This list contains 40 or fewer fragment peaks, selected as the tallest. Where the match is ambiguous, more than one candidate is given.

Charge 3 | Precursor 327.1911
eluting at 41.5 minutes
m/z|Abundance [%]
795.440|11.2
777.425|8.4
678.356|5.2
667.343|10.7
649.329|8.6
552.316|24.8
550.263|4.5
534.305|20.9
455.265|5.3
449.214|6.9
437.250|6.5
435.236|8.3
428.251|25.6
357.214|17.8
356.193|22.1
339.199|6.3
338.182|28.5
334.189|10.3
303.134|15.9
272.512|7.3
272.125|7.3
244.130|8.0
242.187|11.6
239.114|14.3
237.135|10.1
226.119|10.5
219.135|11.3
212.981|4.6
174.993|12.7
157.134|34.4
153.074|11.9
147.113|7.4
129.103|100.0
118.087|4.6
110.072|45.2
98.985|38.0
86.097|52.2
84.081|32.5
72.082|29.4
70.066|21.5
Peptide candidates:
1. ALKDPVHTV [99%]
Formula: C44H74N12O13
Calculated monoisotopic mass: 978.5498 Da
Mass error: +1.7 ppm
Bonds covered: 7 of 8
Protein's organism: Homo sapiens
Peak assignments: 118.087 (y1), 219.135 (y2), 356.193 (y3), 455.265 (y4), 552.316 (y5), 667.343 (y6), 795.440 (y7), 428.251 (b4), 338.182 (y3-H2O), 437.250 (y4-H2O), 534.305 (y5-H2O), 649.329 (y6-H2O), 777.425 (y7-H2O), 157.134 (a2), 237.135 (int. VH), 239.114 (int. HT), 242.187 (int. LK), 244.130 (int. KD), 334.189 (int. PVH), 357.214 (int. LKD), 435.236 (int. PVHT), 449.214 (int. DPVH), 70.066 (immonium P), 72.082 (immonium V), 84.081 (immonium K-NH3), 86.097 (immonium L/I), 110.072 (immonium H)

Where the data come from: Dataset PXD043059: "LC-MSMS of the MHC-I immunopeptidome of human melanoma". Sampled organism(s): Homo sapiens. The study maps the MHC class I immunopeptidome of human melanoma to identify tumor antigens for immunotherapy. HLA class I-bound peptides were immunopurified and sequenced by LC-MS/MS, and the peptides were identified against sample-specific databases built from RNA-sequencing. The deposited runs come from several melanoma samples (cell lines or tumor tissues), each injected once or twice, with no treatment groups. Conditions of this sample: extract: MHC class I immunoprecipitated peptides. No protease step here; the peptides were measured undigested. Analysis was carried out on orbitrap.